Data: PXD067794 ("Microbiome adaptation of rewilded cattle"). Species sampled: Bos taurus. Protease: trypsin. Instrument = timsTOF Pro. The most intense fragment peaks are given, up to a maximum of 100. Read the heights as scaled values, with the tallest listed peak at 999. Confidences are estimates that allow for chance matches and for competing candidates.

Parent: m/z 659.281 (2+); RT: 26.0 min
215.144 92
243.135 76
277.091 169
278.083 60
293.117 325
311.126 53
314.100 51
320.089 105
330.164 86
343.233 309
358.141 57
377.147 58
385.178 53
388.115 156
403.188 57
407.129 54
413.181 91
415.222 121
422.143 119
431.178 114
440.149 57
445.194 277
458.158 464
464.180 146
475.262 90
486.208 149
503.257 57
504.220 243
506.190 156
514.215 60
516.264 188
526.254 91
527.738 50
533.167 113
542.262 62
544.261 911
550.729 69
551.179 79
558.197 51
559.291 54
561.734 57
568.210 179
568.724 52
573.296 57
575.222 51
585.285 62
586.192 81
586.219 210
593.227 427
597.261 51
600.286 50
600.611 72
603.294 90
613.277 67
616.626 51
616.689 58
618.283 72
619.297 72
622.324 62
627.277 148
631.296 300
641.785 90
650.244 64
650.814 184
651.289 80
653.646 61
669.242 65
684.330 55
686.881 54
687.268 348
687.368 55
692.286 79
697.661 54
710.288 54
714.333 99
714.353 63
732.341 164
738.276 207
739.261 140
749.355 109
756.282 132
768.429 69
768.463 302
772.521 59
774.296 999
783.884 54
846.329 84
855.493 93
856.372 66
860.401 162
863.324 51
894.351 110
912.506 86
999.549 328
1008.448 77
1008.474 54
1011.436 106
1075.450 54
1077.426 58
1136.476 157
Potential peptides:
- LESDVSTQM(+15.99)EY (confident, 99%)
Modifications: oxidation on M9 | Matched intensity: 46% | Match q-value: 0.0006 | Taxon: Bos taurus | Observed mass: 1316.547 Da | Stretches of unproven order: L1-E2
Identified fragments: {"243.14": "b2", "293.12": "y2-H2O", "311.13": "y2", "330.16": "b3", "377.15": "int. TQM(+15.99)", "431.18": "int. ESDV", "440.15": "y3-H2O", "445.19": "b4", "458.16": "y3", "464.18": "int. STQM(+15.99)", "506.19": "int. TQM(+15.99)E", "516.26": "a5", "526.25": "b5-H2O", "544.26": "b5", "568.21": "y4-H2O", "586.22": "y4", "613.28": "b6-H2O", "627.28": "parent-CH4SO^2", "631.30": "b6", "687.27": "y5", "714.33": "b7-H2O", "732.34": "b7", "756.28": "y6-H2O", "774.30": "y6", "860.40": "b8", "1136.48": "b10"}